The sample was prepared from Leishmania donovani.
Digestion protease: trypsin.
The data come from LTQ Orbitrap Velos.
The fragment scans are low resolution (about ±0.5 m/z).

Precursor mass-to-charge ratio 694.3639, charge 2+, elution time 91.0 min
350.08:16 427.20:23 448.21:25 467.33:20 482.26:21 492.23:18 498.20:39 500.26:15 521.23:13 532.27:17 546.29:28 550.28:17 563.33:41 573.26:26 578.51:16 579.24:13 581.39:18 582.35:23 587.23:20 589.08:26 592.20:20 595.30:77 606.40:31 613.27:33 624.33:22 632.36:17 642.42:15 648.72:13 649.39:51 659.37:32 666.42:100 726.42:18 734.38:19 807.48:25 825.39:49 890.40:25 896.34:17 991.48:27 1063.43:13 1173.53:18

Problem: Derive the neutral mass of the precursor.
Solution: Neutral mass: 1386.713 Da; formula: (m/z − 1.00728) × 2.

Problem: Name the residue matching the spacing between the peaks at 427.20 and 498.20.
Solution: The gap comes to 71.00. The residue that fits is alanine (A), residue mass 71.04.

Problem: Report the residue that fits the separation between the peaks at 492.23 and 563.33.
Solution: A gap of 71.10 fits alanine (A), residue mass 71.04.

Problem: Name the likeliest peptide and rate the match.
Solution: TIYNAVLDAHDR [90%]

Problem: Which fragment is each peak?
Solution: 350.08 = a3, 427.20 = y3, 492.23 = b4, 498.20 = y4, 546.29 = b5-NH3, 563.33 = b5, 587.23 = y10++, 613.27 = y5, 726.42 = y6, 825.39 = y7, 890.40 = b8, 896.34 = y8, 1173.53 = y10

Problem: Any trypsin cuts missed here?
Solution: There are none.

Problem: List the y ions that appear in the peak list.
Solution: y3, y4, y5, y6, y7, y8 and y10.